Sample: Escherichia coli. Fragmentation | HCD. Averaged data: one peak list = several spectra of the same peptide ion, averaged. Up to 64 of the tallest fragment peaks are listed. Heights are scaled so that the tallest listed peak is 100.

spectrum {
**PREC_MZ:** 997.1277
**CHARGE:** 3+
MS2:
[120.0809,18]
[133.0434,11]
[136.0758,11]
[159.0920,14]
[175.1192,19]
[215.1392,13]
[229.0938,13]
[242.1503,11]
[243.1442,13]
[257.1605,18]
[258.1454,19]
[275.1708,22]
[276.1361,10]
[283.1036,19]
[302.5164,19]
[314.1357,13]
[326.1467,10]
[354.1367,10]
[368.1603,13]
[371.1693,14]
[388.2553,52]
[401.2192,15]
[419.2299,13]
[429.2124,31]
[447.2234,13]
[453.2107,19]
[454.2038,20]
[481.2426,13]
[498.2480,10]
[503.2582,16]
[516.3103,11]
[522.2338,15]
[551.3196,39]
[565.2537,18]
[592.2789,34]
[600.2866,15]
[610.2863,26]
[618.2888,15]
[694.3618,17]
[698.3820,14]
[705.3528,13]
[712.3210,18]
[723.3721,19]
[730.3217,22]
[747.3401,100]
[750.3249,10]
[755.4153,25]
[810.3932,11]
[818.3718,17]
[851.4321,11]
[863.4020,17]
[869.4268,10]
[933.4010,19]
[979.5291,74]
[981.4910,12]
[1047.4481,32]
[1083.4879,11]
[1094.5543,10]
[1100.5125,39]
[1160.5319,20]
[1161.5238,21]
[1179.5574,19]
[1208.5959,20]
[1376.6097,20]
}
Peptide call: QGGGAPAGGNIGGGQPQGGWGQPQQPQGGNQF (confidence 0.60) or another sequence or form (confidence 0.40)
Peaks accounted for: 522.2338 [y5]; 747.3401 [y7]; 1100.5125 [y10]; 371.1693 [b5]; 1179.5574 [b15]; 276.1361 [y2-H2O]; 730.3217 [y7-NH3]; 1083.4879 [y10-NH3]; 283.1036 [b4-NH3]; 750.3249 [b10-NH3]; 863.4020 [b11-NH3]; 229.0938 [int. GGN]; 454.2038 [int. PQGGN]; 120.0809 [imm F]; 159.0920 [imm W]